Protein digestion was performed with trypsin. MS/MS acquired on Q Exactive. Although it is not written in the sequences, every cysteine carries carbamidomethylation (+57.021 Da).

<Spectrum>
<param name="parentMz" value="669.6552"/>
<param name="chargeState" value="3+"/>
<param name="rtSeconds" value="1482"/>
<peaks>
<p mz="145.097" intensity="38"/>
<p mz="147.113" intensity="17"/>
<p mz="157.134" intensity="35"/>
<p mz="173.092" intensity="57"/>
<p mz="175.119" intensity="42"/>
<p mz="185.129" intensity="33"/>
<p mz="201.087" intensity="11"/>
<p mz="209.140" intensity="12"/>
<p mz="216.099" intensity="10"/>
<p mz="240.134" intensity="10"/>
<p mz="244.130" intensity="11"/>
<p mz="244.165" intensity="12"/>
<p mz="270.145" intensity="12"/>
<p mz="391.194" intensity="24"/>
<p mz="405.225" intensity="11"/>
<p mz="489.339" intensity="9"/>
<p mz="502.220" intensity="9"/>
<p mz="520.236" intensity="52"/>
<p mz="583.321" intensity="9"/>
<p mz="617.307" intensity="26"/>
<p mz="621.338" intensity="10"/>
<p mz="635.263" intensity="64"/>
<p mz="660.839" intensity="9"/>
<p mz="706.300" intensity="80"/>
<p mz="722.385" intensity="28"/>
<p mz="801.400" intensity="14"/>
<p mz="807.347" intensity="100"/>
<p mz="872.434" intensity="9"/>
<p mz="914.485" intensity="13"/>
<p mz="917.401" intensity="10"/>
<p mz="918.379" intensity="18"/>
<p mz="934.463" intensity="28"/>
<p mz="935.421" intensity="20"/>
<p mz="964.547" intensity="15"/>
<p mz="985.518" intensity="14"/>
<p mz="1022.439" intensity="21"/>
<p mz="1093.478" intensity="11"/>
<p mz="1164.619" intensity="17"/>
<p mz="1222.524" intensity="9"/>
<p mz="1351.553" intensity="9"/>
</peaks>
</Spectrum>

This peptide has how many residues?
Number of residues: 18.

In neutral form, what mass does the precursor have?
2005.944 Da; that is (m/z − 1.00728) times 3.

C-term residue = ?
R (arginine).

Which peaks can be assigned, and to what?
y1 +R	175.119
y3 +SE	391.194
y4 +E	520.236
y5 +D	635.263
y6 +A	706.300
y7 +T	807.347
y9 +SQ	1022.439
y10 +A	1093.478
y11 +E	1222.524
y12 +E	1351.553
b2 +IA	185.129
b8	914.485
b9 +A	985.518
y8-H2O	917.401
y8-NH3	918.379
a2	157.134
internal EA	201.087
internal SQ	216.099

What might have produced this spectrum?
- IATEKLEEASQTADESER 0.99
Looks chimeric with: TAAENDFVTLKK, 2+, precursor 668.86. Ions: y1 147.113, b2 173.092, b3 244.130, y4 489.339, y8 964.547, y10 1164.619